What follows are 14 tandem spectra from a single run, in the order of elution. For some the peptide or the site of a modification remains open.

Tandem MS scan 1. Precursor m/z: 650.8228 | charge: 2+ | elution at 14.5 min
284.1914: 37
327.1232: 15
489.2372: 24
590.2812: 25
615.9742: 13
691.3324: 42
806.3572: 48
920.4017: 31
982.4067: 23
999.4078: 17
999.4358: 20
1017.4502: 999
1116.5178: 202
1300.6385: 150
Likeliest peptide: IAVPNDTTNEAR
Confidence: 0.99
Alternatives: -
Mods: none; Observed mass: 1299.631 Da; Residues the ladder does not order: I1-A2, N9-R12
What each peak is: {"284.19": "b3", "489.24": "y4", "590.28": "y5", "691.33": "y6", "806.36": "y7", "920.40": "y8", "999.44": "y9-H2O", "1017.45": "y9", "1116.52": "y10", "1300.64": "precursor"}

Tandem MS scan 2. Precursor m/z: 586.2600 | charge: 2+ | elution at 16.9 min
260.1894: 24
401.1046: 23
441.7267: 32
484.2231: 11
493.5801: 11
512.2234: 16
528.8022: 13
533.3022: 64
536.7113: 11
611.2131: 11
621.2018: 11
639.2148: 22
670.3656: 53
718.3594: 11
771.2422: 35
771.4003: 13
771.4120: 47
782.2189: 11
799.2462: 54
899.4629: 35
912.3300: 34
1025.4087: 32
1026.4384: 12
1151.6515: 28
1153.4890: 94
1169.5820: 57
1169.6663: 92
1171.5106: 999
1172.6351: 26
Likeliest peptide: C(pyrocam)EQTHC(cam)IIK
Confidence: 0.75
Alternatives: -
Observed mass: 1170.505 Da
What each peak is: {"401.10": "b3", "441.73": "y7-NH3^2+", "512.22": "internal THC(cam)I", "533.30": "y4", "621.20": "b5-H2O", "639.21": "b5", "670.37": "y5", "771.41": "y6", "782.22": "b6-NH3", "799.25": "b6", "899.46": "y7", "912.33": "b7", "1025.41": "b8", "1171.51": "precursor"}

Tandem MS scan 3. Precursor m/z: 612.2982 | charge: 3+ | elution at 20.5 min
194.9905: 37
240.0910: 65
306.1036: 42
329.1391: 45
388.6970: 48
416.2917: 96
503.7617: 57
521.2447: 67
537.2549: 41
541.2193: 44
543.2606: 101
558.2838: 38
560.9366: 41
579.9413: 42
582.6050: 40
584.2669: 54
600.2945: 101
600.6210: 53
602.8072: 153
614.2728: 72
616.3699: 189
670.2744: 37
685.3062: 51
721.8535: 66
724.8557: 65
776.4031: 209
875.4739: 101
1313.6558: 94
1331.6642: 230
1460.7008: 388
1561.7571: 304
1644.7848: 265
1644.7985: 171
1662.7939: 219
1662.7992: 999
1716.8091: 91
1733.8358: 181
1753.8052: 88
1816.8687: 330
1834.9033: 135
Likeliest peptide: unassigned
Observed mass: 1833.873 Da

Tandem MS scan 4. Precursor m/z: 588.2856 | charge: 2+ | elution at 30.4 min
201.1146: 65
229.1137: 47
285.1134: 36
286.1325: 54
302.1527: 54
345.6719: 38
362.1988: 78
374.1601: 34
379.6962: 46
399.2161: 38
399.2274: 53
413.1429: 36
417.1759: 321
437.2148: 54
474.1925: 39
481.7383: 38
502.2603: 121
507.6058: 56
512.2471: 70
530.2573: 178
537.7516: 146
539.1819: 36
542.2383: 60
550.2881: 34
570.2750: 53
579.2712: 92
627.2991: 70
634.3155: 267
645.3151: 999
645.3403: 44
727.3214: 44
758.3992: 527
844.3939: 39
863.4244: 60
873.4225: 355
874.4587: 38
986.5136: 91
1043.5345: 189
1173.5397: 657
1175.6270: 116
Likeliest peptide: MGLDIGPESQK with an M+1 precursor
Confidence: 0.99
Alternatives: -
Mods: none; Observed mass: 1174.557 Da (M+1 peak); Residues the ladder does not order: G6-E8, S9-K11
What each peak is: {"286.13": "y5-NH3^2+", "302.15": "b3", "362.20": "y3", "379.70": "y7^2+", "417.18": "b4", "437.21": "y8^2+", "512.25": "b5-H2O", "530.26": "b5", "570.28": "y5-H2O", "579.27": "precursor-NH3^2+", "627.30": "y6-H2O", "645.32": "y6", "758.40": "y7", "873.42": "y8", "986.51": "y9", "1043.53": "y10"}

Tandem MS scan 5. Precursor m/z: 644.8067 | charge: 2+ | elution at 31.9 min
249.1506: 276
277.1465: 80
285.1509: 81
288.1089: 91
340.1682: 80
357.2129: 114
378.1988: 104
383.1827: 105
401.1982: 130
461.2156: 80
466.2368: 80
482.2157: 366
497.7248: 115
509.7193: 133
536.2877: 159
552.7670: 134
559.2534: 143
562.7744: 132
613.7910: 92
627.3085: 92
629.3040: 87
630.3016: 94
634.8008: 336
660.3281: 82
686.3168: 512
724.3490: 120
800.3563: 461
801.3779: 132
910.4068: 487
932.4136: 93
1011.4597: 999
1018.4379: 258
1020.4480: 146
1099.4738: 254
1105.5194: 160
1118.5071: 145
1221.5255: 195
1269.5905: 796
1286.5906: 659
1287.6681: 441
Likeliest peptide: YLTGELEYDGK with an M+1 precursor
Confidence: 0.99
Alternatives: -
Mods: none; Observed mass: 1287.599 Da (M+1 peak); Residues the ladder does not order: G4-E5, L6-E7, Y8-K11
What each peak is: {"378.20": "b3", "401.20": "internal LTGE", "482.22": "y4", "497.72": "y9-NH3^2+", "562.77": "y10^2+", "724.35": "y6", "910.41": "y8", "1011.46": "y9"}

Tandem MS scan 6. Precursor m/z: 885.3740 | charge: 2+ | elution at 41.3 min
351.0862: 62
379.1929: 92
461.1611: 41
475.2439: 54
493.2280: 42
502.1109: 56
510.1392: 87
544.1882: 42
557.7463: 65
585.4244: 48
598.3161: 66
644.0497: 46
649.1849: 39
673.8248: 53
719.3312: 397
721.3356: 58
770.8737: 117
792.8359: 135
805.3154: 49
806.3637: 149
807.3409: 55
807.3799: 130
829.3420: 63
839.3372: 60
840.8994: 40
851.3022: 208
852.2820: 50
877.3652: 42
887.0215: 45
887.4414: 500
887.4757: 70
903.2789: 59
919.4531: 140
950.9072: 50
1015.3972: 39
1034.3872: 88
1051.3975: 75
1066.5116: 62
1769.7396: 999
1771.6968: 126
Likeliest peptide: NANDEC(cam)FLSPENMTK
Confidence: 0.90
Alternatives: -
Mods: carbamidomethylation on C6; Observed mass: 1768.733 Da; Residues the ladder does not order: N1-A2, N3-E5, P10-N12, M13-K15
What each peak is: {"379.19": "y3", "544.19": "b5", "719.33": "y6", "792.84": "y13^2+", "806.36": "y7", "851.30": "b7", "919.45": "y8", "1034.39": "b9-NH3", "1051.40": "b9", "1066.51": "y9", "1769.74": "precursor"}

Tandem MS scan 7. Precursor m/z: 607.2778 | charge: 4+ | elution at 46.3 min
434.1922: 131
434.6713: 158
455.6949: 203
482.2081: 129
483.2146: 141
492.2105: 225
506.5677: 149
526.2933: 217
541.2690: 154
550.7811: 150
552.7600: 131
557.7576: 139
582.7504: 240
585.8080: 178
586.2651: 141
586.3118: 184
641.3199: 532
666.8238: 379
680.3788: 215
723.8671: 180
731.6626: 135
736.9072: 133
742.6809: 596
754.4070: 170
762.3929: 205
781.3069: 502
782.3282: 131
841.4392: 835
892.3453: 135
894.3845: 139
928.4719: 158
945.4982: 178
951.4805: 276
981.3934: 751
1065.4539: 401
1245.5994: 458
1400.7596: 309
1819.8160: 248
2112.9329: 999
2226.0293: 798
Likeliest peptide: AEIGDHDENISFEQSIDHLEK
Confidence: 0.50
Alternatives: AEIGDHDENISFEQSVEHLEK (prob. 0.40)
The evidence is split between these peptides.
Observed mass: 2425.082 Da
What each peak is (first sequence): {"492.21": "internal SFEQ", "526.29": "y4", "541.27": "y9-NH3^2+", "582.75": "b11-NH3^2+", "641.32": "y5", "666.82": "y11^2+", "742.68": "y19^3+", "754.41": "y6", "841.44": "y7", "951.48": "y8-H2O", "981.39": "b9", "1245.60": "y10", "2112.93": "y18", "2226.03": "y19"}

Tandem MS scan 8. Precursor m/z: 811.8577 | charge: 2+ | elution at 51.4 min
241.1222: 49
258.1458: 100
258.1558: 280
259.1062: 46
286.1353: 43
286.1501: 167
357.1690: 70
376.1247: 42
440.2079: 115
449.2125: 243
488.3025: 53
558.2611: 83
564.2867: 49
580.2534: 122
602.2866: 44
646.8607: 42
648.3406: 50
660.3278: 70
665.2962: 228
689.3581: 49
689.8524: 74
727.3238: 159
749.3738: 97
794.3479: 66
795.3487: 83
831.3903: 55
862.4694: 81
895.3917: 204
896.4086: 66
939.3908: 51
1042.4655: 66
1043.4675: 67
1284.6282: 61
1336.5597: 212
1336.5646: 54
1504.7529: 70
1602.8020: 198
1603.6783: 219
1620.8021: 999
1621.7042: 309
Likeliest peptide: WVYMFTEGNATM(ox)R with an M+1 precursor
Confidence: 0.99
Alternatives: -
Mods: oxidation on M12; Observed mass: 1621.701 Da (M+1 peak); Residues the ladder does not order: W1-V2, G8-R13
What each peak is: {"258.16": "a2", "286.15": "b2", "449.21": "b3", "580.25": "b4", "665.30": "y6", "727.32": "b5", "794.35": "y7", "795.35": "y7 isotope", "831.39": "y8-CH4SO", "895.39": "y8", "939.39": "b7-H2O", "1042.47": "y9", "1043.47": "y9 isotope", "1336.56": "y11", "1621.70": "precursor"}

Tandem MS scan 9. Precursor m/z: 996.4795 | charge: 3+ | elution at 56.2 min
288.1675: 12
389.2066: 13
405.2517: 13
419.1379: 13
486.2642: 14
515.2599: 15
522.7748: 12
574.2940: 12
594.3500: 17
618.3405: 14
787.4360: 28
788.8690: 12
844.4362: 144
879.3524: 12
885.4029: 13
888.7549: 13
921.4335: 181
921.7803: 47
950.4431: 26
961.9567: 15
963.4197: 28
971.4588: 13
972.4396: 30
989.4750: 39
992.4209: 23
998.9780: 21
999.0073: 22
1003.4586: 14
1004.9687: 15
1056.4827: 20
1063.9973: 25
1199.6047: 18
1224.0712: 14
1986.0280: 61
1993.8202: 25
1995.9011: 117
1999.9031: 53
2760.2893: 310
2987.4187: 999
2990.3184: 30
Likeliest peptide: no reliable match
Observed mass: 2986.417 Da

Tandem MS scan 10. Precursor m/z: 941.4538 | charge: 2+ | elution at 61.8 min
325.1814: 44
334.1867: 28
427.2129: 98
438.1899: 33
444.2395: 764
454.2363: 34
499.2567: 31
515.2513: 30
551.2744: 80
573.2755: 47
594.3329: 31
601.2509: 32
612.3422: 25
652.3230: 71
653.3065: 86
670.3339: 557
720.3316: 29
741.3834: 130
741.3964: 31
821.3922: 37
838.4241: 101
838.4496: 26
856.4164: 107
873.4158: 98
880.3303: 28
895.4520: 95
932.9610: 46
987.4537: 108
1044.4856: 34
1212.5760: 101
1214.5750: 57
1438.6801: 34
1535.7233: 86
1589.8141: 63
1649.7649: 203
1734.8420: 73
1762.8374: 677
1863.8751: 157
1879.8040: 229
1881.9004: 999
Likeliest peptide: FLHTLEDMGPAPEPNLT
Confidence: 0.99
Alternatives: -
Mods: none; Observed mass: 1880.893 Da; Residues the ladder does not order: L2-T4, P12-E13
What each peak is: {"427.21": "y4-NH3", "444.24": "y4", "499.26": "b4", "594.33": "b5-H2O", "612.34": "b5", "652.32": "y6-H2O", "653.31": "y6-NH3", "670.33": "y6", "741.38": "y7", "741.40": "b6", "821.39": "y8-NH3", "838.42": "y8", "856.42": "b7", "873.42": "b16-NH3^2+", "895.45": "y9", "932.96": "precursor-NH3^2+", "987.45": "b8", "1044.49": "b9", "1212.58": "b11", "1438.68": "b13", "1535.72": "b14", "1649.76": "b15", "1734.84": "y16", "1762.84": "b16", "1881.90": "precursor"}

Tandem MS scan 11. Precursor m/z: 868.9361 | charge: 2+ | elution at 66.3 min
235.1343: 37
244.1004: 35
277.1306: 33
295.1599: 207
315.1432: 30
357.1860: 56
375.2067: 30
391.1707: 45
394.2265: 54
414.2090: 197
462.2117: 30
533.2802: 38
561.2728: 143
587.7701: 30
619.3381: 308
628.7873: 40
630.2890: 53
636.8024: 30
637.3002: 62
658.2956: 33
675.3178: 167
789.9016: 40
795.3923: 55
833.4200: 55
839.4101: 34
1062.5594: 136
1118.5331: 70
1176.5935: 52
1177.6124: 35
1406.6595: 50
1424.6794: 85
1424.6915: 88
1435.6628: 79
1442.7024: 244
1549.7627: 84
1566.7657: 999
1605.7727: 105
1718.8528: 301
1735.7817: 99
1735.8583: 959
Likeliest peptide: AVWGFNGTERPGAVYL
Confidence: 0.99
Alternatives: -
Mods: none; Observed mass: 1735.858 Da; Residues the ladder does not order: G7-R10, P11-G12
What each peak is: {"295.16": "y2", "357.19": "b3", "391.17": "internal WGF", "394.23": "y3", "414.21": "b4", "533.28": "a5", "561.27": "b5", "619.34": "y6", "636.80": "b12^2+", "658.30": "b6-NH3", "675.32": "b6", "833.42": "y15^2+", "1062.56": "y10", "1118.53": "b10", "1176.59": "y11", "1424.69": "b14-H2O", "1442.70": "b14", "1549.76": "y14-NH3", "1566.77": "y14", "1605.77": "b15"}

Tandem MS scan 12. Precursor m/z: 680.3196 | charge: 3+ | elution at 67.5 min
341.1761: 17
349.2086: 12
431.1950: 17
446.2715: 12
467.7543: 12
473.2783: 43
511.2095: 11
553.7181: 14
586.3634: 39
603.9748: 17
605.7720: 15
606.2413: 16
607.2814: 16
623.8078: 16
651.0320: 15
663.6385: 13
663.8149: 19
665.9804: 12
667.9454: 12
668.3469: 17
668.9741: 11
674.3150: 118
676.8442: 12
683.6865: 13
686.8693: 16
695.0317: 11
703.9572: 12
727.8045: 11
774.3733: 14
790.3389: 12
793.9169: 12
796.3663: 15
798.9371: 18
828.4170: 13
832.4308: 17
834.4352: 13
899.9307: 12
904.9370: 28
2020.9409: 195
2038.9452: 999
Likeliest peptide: ETGVIDGVGTEDEILGQIR, carrying a calcium ion in place of two protons (+37.947 Da) at an undetermined site
Confidence: 0.40
Alternatives: -
Observed mass: 2037.937 Da
What each peak is: {"473.28": "y4", "586.36": "y5", "674.32": "precursor-H2O^3+", "828.42": "b9", "904.94": "y17^2+"}

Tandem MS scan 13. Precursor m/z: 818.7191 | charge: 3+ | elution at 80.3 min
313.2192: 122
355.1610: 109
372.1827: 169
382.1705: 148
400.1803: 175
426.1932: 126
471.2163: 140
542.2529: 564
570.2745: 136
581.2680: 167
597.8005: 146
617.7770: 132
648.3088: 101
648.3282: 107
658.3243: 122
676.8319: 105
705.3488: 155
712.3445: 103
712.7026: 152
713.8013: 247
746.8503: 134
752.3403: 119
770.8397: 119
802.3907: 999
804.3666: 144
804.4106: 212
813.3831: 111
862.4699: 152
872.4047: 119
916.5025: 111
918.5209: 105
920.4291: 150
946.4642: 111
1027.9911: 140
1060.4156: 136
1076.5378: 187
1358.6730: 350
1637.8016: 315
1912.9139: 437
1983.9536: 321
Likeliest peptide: AADAAAAIGEGLQAFC(cam)IPGSVADTR with a sodium ion in place of a proton (+21.982 Da); the site is not settled
Confidence: 0.40
Alternatives: -
Observed mass: 2453.135 Da
What each peak is: {"372.18": "a5", "382.17": "b5-H2O", "400.18": "b5", "471.22": "b6", "542.25": "b7", "648.33": "y6", "705.35": "y7", "1027.99": "y20^2+", "1912.91": "y18", "1983.95": "y19"}

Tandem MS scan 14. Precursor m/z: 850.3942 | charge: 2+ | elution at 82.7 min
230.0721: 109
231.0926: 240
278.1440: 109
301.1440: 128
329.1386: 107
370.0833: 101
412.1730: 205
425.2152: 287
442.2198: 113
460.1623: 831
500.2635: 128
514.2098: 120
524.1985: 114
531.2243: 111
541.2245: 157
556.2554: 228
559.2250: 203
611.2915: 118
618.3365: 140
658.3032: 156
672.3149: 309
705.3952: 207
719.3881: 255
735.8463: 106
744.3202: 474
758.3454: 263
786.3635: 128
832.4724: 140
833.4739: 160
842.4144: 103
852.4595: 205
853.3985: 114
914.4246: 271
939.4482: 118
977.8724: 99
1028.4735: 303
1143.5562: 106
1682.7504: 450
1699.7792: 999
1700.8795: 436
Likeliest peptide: TENDVLNGLGMMFMK
Confidence: 0.99
Alternatives: -
Mods: none; Observed mass: 1698.774 Da; Residues the ladder does not order: T1-E2, N3-D4, G8-L9, G10-M11, F13-K15
What each peak is: {"231.09": "b2", "425.22": "y3", "460.16": "b4", "541.22": "b5-H2O", "556.26": "y4", "559.23": "b5", "672.31": "b6", "744.32": "y6", "786.36": "b7", "914.42": "y8", "939.45": "b9-NH3", "1028.47": "y9", "1699.78": "precursor"}

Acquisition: Digestion was done with trypsin.